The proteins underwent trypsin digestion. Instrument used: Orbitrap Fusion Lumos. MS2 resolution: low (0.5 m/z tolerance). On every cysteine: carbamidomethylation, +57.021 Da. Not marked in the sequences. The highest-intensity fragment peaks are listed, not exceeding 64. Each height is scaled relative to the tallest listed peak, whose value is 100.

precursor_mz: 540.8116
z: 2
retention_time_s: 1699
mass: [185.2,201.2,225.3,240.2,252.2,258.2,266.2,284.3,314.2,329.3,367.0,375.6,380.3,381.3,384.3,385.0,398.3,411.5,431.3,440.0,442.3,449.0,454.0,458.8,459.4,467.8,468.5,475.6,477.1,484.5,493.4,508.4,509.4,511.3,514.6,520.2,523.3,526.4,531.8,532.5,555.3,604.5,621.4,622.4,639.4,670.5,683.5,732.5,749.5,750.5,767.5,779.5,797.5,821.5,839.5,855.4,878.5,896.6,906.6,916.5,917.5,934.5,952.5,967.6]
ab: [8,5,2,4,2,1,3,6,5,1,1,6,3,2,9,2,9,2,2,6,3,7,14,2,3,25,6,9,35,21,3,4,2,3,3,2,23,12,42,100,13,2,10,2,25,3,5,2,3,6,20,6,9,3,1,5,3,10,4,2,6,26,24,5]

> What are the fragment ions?
* 284.3 = y2
* 398.3 = y3
* 526.4 = y4
* 639.4 = y5
* 767.5 = y6
* 384.3 = y6^2
* 896.6 = y7
* 967.6 = y8
* 484.5 = y8^2
* 185.2 = b2
* 314.2 = b3
* 442.3 = b4
* 555.3 = b5
* 683.5 = b6
* 797.5 = b7
* 934.5 = b8
* 467.8 = b8^2
* 266.2 = y2-18
* 380.3 = y3-18
* 621.4 = y5-18
* 750.5 = y6-17
* 878.5 = y7-18
* 475.6 = y8-18^2
* 779.5 = b7-18
* 916.5 = b8-18
* 917.5 = b8-17
* 906.6 = a8
* 531.8 = precursor-18^2

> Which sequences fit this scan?
(+42.01)-AAEKLKNHK, probability 0.99